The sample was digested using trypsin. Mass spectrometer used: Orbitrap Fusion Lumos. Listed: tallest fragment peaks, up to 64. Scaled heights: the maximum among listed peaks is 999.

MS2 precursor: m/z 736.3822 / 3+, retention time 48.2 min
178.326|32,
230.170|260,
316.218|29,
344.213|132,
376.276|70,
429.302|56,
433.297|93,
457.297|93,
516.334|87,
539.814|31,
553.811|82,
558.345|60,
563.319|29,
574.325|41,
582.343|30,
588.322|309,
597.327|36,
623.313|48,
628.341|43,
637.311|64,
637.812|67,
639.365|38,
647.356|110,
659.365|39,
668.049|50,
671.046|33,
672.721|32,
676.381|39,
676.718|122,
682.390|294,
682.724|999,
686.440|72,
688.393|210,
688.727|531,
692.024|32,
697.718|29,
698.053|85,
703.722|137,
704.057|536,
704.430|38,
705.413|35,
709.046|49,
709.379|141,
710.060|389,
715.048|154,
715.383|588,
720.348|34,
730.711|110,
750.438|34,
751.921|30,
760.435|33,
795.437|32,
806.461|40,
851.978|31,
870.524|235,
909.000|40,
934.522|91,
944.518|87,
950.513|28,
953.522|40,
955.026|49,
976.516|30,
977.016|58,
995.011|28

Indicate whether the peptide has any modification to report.
Affirmative: a TMT 6/10/11-plex tag on the N-terminus, phosphorylation on S9, oxidation on M14 and a TMT 6/10/11-plex tag on K16.

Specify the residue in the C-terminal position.
Lysine [K].

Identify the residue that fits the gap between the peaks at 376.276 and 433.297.
Taking the difference yields 57.021, in agreement with glycine (G), residue mass 57.021.

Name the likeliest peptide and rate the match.
- (+229.16)-NITFTSGRS(+79.97)PSGLM(+15.99)GK(+229.16) (high)

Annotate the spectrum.
376.28 = y1, 433.30 = y2, 750.44 = y5, 934.52 = y7, 344.21 = b1, 457.30 = b2, 558.35 = b3, 705.41 = b4, 806.46 = b5, 950.51 = b7, 553.81 = b8(2+), 637.31 = b9(2+), 516.33 = y3-CH4SO, 686.44 = y5-CH4SO, 870.52 = y7-CH4SO, 688.39 = b4-NH3, 588.32 = b9-H3PO4(2+), 720.35 = b11-H2O(2+), 316.22 = a1, 429.30 = a2, 703.72 = precursor-H3PO4(3+), 715.05 = precursor-CH4SO(3+), 730.71 = precursor-NH3(3+), 230.17 = whole tag, 637.81 = b9(2+) iso1